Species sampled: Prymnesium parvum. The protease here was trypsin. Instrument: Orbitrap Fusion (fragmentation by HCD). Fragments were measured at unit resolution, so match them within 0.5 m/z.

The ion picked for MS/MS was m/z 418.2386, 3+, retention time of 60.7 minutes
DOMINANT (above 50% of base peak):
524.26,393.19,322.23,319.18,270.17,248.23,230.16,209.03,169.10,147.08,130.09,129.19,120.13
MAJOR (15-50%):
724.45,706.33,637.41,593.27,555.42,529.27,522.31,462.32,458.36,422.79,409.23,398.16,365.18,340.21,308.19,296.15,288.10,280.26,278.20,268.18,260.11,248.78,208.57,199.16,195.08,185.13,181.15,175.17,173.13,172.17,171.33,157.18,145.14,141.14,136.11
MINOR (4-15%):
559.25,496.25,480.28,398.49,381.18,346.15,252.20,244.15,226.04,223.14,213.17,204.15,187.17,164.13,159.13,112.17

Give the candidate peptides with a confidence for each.
1. LAHAMLSLPATK, probability 99%

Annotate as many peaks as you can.
248.23 is y2 | 393.19 is b4 | 319.18 is y3 | 322.23 is b3 | 147.08 is y1 | 524.26 is b5 | 637.41 is b6 | 724.45 is b7 | 157.18 is a2 | 185.13 is b2 | 365.18 is y7^2 or a4 | 529.27 is y5 | 496.25 is a5